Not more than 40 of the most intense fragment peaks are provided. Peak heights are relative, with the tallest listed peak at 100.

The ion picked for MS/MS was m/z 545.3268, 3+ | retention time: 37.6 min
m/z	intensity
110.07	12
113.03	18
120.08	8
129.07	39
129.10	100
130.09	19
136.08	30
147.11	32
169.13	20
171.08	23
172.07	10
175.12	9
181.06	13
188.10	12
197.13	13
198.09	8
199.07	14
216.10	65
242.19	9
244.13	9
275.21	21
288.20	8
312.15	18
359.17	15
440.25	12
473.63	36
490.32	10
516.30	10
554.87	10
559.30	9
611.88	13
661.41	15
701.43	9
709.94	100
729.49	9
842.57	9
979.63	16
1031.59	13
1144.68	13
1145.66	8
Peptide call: TNPVDKHLEVLIKK (99%)
Mods: none; Error: +1.4 ppm; Intensity explained: 71%; Bond coverage: 8 of 13; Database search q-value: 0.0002; Source protein: Sterol carrier protein 2 (SCP2, A0ABI7ZBT2); Position in protein: 155-168; Observed mass: 1632.959 Da
Fragment matches: 129.10 is y1-H2O+, 709.94 is y12++, 216.10 is b2+, 473.63 is y12+++, 147.11 is y1+, 275.21 is y2+, 169.13 is int(PV-CO), 130.09 is y1-NH3+, 312.15 is int(PVD), 979.63 is y8+, 661.41 is y11++, 199.07 is b2-NH3+, 611.88 is y10++, 197.13 is int(PV), 188.10 is a2+, 110.07 is immonium H, 440.25 is int(PVDK), 490.32 is y8++, 842.57 is y7+, 729.49 is y6+, 244.13 is int(DK), 242.19 is int(IK), 701.43 is y12-NH3++, 198.09 is b2-H2O+

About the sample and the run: Taxon: Felis catus. Conditions of this sample: strain: domestic short hair; material: kidney; health: AA amyloidosis with renal failure; setting: animal shelter. Digestion enzyme: trypsin. Spectra from Q Exactive, fragmentation method HCD.